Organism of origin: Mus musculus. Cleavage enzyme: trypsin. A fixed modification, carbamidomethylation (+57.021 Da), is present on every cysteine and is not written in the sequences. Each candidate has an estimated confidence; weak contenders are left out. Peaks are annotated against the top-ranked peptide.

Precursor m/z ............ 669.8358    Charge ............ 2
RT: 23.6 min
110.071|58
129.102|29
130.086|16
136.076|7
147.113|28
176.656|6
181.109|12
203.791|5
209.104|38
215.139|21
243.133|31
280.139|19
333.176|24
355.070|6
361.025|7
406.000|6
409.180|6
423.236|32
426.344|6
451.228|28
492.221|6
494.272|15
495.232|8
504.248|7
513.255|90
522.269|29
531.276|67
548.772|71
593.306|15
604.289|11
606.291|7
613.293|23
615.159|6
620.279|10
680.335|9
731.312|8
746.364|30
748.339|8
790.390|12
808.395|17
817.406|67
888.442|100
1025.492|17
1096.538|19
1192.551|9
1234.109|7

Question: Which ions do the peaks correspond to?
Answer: 147.113 [y1 +K] | 333.176 [y3 +GE] | 531.276 [y5 +PT] | 746.364 [y7 +SQ] | 817.406 [y8 +A] | 888.442 [y9 +A] | 1025.492 [y10 +H] | 513.255 [y10(2+)] | 1096.538 [y11 +A] | 548.772 [y11(2+)] | 613.293 [y12(2+) +E] | 243.133 [b2 +IE] | 451.228 [b4 +AH] | 522.269 [b5 +A] | 593.306 [b6 +A] | 680.335 [b7 +S] | 808.395 [b8 +Q] | 1192.551 [b12] | 129.102 [y1-18] | 130.086 [y1-17] | 604.289 [y12-18(2+)] | 504.248 [b5-18] | 790.390 [b8-18] | 495.232 [b10-17(2+)] | 215.139 [a2] | 423.236 [a4] | 494.272 [a5] | 181.109 [int(AH-28)] | 209.104 [int(AH)] | 280.139 [int(AHA)] | 409.180 [int(EAHA)] | 110.071 [imm H]

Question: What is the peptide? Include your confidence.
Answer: IEAHAASQPTGEK
Confidence in the match: firm, 99%
Could also be: none in contention

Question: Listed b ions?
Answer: b2, b4, b5, b6, b7, b8 and b12.

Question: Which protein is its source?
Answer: Zinc transporter ZIP4 (Slc39a4, Q78IQ7), residues 146 to 158.

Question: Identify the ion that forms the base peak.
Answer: Identity of m/z 888.442: y9 - the last 9 residues (AASQPTGEK), charge 1+.

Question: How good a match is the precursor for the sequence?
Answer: The calculated m/z equals 669.8360; accordingly, the error equals -0.4 ppm.